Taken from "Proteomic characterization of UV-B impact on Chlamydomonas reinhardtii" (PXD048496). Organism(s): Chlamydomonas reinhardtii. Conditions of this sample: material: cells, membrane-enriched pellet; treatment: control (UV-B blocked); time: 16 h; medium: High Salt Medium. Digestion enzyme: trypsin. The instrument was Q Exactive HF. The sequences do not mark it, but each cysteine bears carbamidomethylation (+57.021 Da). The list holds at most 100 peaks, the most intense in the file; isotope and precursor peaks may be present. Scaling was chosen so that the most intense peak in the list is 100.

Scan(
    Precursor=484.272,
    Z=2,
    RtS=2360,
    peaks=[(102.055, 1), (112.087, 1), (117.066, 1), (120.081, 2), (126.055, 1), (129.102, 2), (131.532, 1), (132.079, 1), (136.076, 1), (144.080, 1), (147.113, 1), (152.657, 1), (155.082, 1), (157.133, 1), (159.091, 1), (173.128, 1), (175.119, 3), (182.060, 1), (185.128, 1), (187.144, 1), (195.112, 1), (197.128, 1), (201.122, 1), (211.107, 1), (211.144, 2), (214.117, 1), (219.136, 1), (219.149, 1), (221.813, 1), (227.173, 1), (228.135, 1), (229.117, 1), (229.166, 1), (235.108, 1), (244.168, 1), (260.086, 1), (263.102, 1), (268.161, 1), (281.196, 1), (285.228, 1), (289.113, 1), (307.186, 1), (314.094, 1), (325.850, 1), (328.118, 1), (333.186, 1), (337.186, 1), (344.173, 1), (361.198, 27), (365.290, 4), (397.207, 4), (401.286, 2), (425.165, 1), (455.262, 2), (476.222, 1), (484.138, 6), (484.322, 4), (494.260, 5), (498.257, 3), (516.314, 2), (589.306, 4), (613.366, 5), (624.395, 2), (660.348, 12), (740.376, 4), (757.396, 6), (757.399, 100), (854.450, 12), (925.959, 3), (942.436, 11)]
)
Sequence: LPPAIDWR - high
Mods: none; Elemental formula: C46H70N12O11; Bonds covered: 7 of 7; Protein: Uncharacterized protein (CHLRE_09g407700v5, A0A2K3DFE4); Species: Chlamydomonas reinhardtii; Precursor neutral mass: 966.529 Da; Residues the ladder does not order: none
Peaks accounted for: immonium R-NH3 = 112.087 | internal AI-CO = 157.133 | immonium W = 159.091 | y1 = 175.119 | internal AI = 185.128 | internal PP = 195.112 | internal ID-CO = 201.122 | b2 = 211.144 | internal ID = 229.117 | y2-NH3 = 344.173 | y2 = 361.198 | internal PAID = 397.207 | y3 = 476.222 | internal PPAID = 494.260 | y4 = 589.306 | y5 = 660.348 | y6-NH3 = 740.376 | y6 = 757.399 | y7 = 854.450